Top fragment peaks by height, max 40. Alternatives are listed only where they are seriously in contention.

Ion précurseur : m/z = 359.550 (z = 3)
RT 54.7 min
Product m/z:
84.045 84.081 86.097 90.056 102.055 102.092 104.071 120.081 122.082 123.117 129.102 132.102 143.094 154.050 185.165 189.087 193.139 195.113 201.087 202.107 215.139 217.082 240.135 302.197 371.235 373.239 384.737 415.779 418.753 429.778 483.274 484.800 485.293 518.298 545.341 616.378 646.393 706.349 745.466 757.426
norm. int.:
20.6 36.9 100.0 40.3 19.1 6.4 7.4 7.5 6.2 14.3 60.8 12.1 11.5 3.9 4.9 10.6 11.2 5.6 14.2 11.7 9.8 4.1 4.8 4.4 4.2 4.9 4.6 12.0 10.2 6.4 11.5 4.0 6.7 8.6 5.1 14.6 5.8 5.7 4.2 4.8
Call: KEFIKIVEA
Posterior probability: 0.99
Modifications: none
Calculated mass: 1075.6277 Da
Explained intensity: 51%
Bond coverage: 4 of 8
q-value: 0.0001
Protein: F-actin-capping protein subunit alpha-2 (CAPZA2, P47755)
Protein positions: 226-234
Neutral mass: 1075.628 Da
Order not shown by the fragments: K1-I4, I6-V7
Peak labels: 86.097: imm(L/I) | 90.056: y(1)+ | 84.081: imm(K-NH3) | 84.045: imm(E-H2O) | 102.055: imm(E) | 201.087: y(2)-H2O+ | 518.298: b(4)+ | 120.081: imm(F) | 485.293: b(8)-H2O++ | 429.778: b(7)++ | 646.393: b(5)+ | 240.135: b(2)-H2O+ | 371.235: b(6)-H2O++

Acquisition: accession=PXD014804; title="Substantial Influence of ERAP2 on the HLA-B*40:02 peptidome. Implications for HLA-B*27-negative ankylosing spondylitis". The sample analysed here came from Homo sapiens. Recorded for this sample: strain: HMy2.C1R transfected with HLA-B*40:02; material: B lymphoblastoid cells; extract: HLA class I-bound peptides (W6/32 immunoaffinity, acid elution). The peptides went into the measurement without being digested by a protease. MS/MS on Q Exactive, fragmentation by HCD.